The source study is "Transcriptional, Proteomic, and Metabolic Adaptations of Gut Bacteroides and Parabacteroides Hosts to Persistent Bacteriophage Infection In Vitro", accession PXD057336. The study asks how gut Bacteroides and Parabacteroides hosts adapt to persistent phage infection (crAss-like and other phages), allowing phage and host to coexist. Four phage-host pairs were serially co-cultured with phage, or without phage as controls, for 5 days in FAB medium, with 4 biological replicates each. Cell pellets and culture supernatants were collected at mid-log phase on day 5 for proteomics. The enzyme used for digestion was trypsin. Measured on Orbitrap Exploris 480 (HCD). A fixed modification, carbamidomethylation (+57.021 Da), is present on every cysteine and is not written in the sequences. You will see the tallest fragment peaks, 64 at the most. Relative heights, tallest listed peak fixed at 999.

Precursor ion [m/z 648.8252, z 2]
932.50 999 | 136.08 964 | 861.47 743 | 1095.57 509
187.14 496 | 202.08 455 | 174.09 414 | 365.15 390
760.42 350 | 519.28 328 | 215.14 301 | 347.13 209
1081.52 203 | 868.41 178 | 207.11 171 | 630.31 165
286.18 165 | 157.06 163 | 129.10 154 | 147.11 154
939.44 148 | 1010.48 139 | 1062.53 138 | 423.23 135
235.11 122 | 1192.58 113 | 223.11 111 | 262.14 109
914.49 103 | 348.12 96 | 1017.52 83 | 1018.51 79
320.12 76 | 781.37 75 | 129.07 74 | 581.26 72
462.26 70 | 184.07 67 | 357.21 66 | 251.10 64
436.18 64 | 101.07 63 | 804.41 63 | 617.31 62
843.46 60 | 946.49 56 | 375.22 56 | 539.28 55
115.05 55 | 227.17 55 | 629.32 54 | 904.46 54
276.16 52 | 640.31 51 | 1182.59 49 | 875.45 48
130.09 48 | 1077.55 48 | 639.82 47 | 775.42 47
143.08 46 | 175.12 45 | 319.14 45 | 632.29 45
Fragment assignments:
y1	147.11
y2	262.14
y3	375.22
y4	462.26
y5	519.28
y7	760.42
y8	861.47
y9	932.50
y10	1095.57
y11	1182.59
b2	202.08
b3	365.15
b4	436.18
y1-H2O	129.10
y1-NH3	130.09
y3-H2O	357.21
y6-H2O	629.32
y6-NH3	630.31
y8-H2O	843.46
y9-H2O	914.49
y10-H2O	1077.55
y10-H2O 2+	539.28
b2-H2O	184.07
b3-H2O	347.13
b3-NH3	348.12
a2	174.09
parent-H2O 2+	639.82
parent-NH3 2+	640.31
int(YA-CO)	207.11
int(SY-CO)	223.11
int(YA)	235.11
int(SY)	251.10
imm Q	101.07
imm Y	136.08
Hits:
  NSYATLQGSLDK: 99%
Formula: C55H89N15O21
Monoisotopic mass: 1295.6357 Da
Precursor mass error: +0.1 ppm
Matched intensity: 69%
Likely interfering peptide: TLAAASSLGM(ox)TEK, charge 2, m/z 648.33; its peaks: b2 215.14, y2 276.16, b3 286.18, y5 581.26, y7 781.37, y8 868.41, y9 939.44, y10 1010.48, y11 1081.52